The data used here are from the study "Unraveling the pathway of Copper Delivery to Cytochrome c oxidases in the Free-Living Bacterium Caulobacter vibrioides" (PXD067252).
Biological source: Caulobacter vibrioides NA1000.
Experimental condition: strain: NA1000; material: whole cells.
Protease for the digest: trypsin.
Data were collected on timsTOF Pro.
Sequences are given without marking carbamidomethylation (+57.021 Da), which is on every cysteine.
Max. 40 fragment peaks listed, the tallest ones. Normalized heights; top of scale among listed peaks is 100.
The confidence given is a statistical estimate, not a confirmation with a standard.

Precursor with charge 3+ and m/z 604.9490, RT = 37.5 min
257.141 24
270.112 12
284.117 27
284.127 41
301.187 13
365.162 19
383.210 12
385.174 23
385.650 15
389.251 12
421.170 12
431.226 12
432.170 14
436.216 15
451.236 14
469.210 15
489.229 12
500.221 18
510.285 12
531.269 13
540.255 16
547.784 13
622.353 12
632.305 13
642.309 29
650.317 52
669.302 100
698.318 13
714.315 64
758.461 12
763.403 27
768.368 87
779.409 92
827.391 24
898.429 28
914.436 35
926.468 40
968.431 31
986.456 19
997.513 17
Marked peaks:
669.302	b6
768.368	b7
714.315	y6
650.317	y6-CH4SO
914.436	y8
968.431	b9-H2O
763.403	y7-CH4SO
827.391	y7
257.141	a2
385.174	PTGE internal
986.456	b9
540.255	b5
436.216	y4
301.187	y3-CH4SO
421.170	YDAA internal
Call: HFPTGEVMSIYDAAM(ox)K
P(correct): 90%
Chemical formula: C80H121N19O25S2
Theoretical neutral mass: 1811.8222 Da
Matched intensity: 51%
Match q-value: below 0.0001
Organism: Caulobacter vibrioides
Order not shown by the fragments: H1-G5, Y11-D12, A13-K16